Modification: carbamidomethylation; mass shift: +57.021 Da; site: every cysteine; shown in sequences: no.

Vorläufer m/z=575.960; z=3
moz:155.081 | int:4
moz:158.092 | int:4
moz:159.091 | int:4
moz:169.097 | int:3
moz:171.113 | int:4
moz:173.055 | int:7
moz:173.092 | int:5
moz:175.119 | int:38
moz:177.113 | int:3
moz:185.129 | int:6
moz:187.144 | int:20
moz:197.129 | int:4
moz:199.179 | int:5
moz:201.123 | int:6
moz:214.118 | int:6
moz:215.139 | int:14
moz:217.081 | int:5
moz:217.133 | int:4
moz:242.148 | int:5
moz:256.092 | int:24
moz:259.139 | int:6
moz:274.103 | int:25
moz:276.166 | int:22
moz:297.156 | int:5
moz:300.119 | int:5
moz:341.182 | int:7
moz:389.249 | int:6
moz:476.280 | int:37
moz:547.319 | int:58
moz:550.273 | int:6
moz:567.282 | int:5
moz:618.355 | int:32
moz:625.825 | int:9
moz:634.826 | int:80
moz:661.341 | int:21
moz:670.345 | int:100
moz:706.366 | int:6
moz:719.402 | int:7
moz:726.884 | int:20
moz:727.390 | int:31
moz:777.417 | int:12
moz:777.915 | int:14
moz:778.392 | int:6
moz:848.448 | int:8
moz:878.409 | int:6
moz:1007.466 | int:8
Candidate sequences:
- GDTLAGLIDETAASLTR, carrying a sodium ion in place of a proton (+21.982 Da) at an undetermined site | highly likely
Protein: ATPase, MoxR family (SPO0139, Q5LWU6)
Position in protein: 314-330
Measured neutral mass: 1724.858 Da
Annotation:
moz:155.081 | int:4 | assignment:int. TA-H2O
moz:158.092 | int:4 | assignment:y1-NH3
moz:159.091 | int:4 | assignment:none
moz:169.097 | int:3 | assignment:none
moz:171.113 | int:4 | assignment:int. GL
moz:173.055 | int:7 | assignment:b2
moz:173.092 | int:5 | assignment:int. TA
moz:175.119 | int:38 | assignment:y1
moz:177.113 | int:3 | assignment:none
moz:185.129 | int:6 | assignment:int. LA
moz:187.144 | int:20 | assignment:int. TL-CO
moz:197.129 | int:4 | assignment:int. TL-H2O
moz:199.179 | int:5 | assignment:none
moz:201.123 | int:6 | assignment:int. SL
moz:214.118 | int:6 | assignment:none
moz:215.139 | int:14 | assignment:int. TL
moz:217.081 | int:5 | assignment:int. DT
moz:217.133 | int:4 | assignment:none
moz:242.148 | int:5 | assignment:int. LAG
moz:256.092 | int:24 | assignment:b3-H2O
moz:259.139 | int:6 | assignment:y2-NH3
moz:274.103 | int:25 | assignment:b3
moz:276.166 | int:22 | assignment:y2
moz:297.156 | int:5 | assignment:none
moz:300.119 | int:5 | assignment:none
moz:341.182 | int:7 | assignment:none
moz:389.249 | int:6 | assignment:y3
moz:476.280 | int:37 | assignment:y4
moz:547.319 | int:58 | assignment:y5
moz:550.273 | int:6 | assignment:none
moz:567.282 | int:5 | assignment:none
moz:618.355 | int:32 | assignment:y6
moz:625.825 | int:9 | assignment:y12-H2O 2+
moz:634.826 | int:80 | assignment:y12 2+
moz:661.341 | int:21 | assignment:y13-H2O 2+
moz:670.345 | int:100 | assignment:y13 2+
moz:706.366 | int:6 | assignment:none
moz:719.402 | int:7 | assignment:y7
moz:726.884 | int:20 | assignment:y14 2+
moz:727.390 | int:31 | assignment:y14 2+ M+1
moz:777.417 | int:12 | assignment:y15 2+
moz:777.915 | int:14 | assignment:y15 2+ M+1
moz:778.392 | int:6 | assignment:none
moz:848.448 | int:8 | assignment:y8
moz:878.409 | int:6 | assignment:none
moz:1007.466 | int:8 | assignment:b10

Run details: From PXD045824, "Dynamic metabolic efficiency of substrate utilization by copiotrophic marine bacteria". The study covers Alteromonas macleodii and Ruegeria pomeroyi DSS-3. Sample conditions: strain: DSS-3; material: cells; medium: acetate. The peptides result from digestion with trypsin. The mass spectrometer was Orbitrap Fusion.